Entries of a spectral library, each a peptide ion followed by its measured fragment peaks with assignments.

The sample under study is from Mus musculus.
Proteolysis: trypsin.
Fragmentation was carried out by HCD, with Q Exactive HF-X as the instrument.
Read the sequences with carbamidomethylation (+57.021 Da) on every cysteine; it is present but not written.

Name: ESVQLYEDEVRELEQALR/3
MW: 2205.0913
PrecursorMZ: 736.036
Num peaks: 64
101.07 64 imm. Q
102.06 28 a1
105.16 13
117.10 25
120.08 32
126.06 14
129.10 13
136.08 39 imm. Y
159.09 38
159.11 28 internal-SV-28
171.08 26
175.12 51 y1
181.06 22
187.11 15 internal-SV
189.09 46 a2
197.13 17
199.07 129 b2-18
211.11 14
214.16 20 internal-QL-28
217.08 79 b2
228.13 130 internal-VQ
242.15 23 internal-QL
252.13 63
270.15 50
280.13 80
293.11 14 internal-YE
298.14 168 b3-18
303.94 24
315.17 88 internal-SVQ
316.15 22 b3
333.18 17
398.20 27
426.20 175 b4-18
444.21 41 b4
487.30 42 y4
494.26 22
507.79 25 y8^2
522.26 13
539.28 73 b5-18
557.32 83 y9^2
616.34 32 y5
621.84 98 y10^2
624.99 89
679.36 146 y11^2
707.31 47
729.43 13 y6
743.88 339 y12^2
807.40 14
807.90 16
816.40 13 y13-18^2
816.90 16 y13-17^2
820.40 31
825.41 999 y13^2
858.47 15 y7
872.95 13 y14-18^2
873.44 16 y14-17^2
881.95 710 y14^2
928.46 13
936.98 64 y15-18^2
937.47 276 y15-17^2
945.98 378 y15^2
967.47 17
995.52 101 y16^2
1039.04 26 y17^2
Estimated probability: 99%